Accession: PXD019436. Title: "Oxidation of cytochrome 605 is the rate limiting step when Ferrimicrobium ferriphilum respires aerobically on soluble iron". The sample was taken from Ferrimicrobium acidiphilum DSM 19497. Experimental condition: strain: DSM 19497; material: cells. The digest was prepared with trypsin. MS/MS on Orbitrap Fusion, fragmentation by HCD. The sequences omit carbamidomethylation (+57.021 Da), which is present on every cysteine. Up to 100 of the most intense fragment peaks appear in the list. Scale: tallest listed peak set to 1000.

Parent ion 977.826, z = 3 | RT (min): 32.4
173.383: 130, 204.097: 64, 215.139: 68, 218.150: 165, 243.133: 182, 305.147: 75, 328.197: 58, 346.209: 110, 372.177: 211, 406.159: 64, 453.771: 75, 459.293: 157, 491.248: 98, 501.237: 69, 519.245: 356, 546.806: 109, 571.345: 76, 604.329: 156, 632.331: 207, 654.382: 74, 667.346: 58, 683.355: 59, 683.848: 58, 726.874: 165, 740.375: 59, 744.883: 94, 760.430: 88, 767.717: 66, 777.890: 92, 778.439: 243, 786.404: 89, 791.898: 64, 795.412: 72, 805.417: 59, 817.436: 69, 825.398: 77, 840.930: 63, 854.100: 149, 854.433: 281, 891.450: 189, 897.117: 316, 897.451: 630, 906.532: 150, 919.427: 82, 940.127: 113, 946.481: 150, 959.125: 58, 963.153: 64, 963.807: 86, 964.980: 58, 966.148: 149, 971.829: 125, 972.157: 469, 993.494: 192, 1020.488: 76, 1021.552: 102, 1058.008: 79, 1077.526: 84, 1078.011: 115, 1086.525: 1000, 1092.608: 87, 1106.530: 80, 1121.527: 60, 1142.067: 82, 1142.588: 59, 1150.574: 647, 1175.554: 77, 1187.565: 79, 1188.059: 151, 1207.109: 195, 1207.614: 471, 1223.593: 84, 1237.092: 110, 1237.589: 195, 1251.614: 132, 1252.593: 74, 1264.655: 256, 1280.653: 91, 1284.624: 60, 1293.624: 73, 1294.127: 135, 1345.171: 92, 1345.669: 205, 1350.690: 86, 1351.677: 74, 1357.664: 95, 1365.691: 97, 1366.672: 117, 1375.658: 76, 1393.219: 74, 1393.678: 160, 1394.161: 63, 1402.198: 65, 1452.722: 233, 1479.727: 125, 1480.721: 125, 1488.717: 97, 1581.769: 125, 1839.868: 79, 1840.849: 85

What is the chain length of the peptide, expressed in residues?
Length: 27 residues.

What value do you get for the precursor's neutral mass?
By the relation M = (m/z − 1.00728) × 3, M is 2930.456 Da.

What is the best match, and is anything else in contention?
IEEFLKGEGFTVESTGDADKGYVLQAK
Probability: 99%

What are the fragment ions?
a2	215.14
y2	218.15
b2	243.13
y3-H2O	328.20
y3	346.21
b3	372.18
int. EEF	406.16
y8 2+	453.77
y4	459.29
a4	491.25
b4-H2O	501.24
b4	519.25
y10 2+	546.81
y11 2+	604.33
b5	632.33
b12-NH3 2+	667.35
y13 2+	683.36
y14 2+	726.87
b13 2+	740.38
b6	760.43
y7	778.44
b7	817.44
b15-H2O 2+	825.40
y16 2+	840.93
y24 3+	854.10
y24 3+ M+1	854.43
y17 2+	891.45
y25 3+	897.12
y25 3+ M+1	897.45
y8	906.53
y26 3+	940.13
b8	946.48
y18 2+	964.98
precursor-H2O 3+	971.83
precursor-NH3 3+	972.16
y19 2+	993.49
y9	1021.55
y20 2+	1058.01
b20 2+	1077.53
y21-NH3 2+	1078.01
y21 2+	1086.53
y10	1092.61
y22-NH3 2+	1142.07
b10	1150.57
b22 2+	1187.57
b22 2+ M+1	1188.06
y23 2+	1207.11
y11	1207.61
b23 2+	1237.09
b23 2+ M+1	1237.59
b11	1251.61
y12	1264.66
y24 2+	1280.65
b24-H2O 2+	1284.62
b24 2+	1293.62
b24 2+ M+1	1294.13
y25 2+	1345.17
y25 2+ M+1	1345.67
b12	1350.69
b25 2+	1357.66
y13	1365.69
y14	1452.72
b13	1479.73
b13 M+1	1480.72
y15	1581.77
b17	1839.87